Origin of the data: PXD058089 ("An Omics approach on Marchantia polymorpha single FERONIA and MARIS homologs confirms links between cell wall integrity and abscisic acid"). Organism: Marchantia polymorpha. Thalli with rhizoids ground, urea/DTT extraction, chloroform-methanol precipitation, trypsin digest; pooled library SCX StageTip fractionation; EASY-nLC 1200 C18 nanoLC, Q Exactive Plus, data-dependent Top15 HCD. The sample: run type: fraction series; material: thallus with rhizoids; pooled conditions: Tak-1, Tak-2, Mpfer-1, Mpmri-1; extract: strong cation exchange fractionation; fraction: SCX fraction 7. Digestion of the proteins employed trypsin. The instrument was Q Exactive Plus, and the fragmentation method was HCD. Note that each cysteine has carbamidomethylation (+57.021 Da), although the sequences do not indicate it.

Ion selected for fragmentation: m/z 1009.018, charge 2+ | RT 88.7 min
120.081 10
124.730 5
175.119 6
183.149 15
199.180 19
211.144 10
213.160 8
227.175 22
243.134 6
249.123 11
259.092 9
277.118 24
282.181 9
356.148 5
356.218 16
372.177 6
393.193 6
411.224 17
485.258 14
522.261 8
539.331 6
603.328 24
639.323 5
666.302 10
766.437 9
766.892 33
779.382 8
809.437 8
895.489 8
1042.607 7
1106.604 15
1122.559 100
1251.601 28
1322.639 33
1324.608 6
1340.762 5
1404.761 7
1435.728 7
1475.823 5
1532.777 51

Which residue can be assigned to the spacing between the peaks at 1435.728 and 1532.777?
The difference is 97.049, which corresponds to proline (P), residue mass 97.053.

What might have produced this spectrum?
- LLEEPIAEPSEGLFVMSR: very high

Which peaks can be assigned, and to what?
120.081 = imm F; 175.119 = y1; 183.149 = internal PI-CO; 199.180 = a2; 211.144 = internal PI; 227.175 = b2; 243.134 = internal LE; 259.092 = internal EE; 282.181 = internal PIA; 356.218 = b3; 372.177 = internal LEE; 393.193 = y3; 411.224 = internal EPIA; 485.258 = b4; 639.323 = y5; 766.437 = b7; 766.892 = y14^2+; 809.437 = y7; 1122.559 = y10; 1251.601 = y11; 1322.639 = y12; 1435.728 = y13; 1532.777 = y14

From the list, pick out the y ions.
y1, y3, y5, y7, y10, y11, y12, y13 and y14.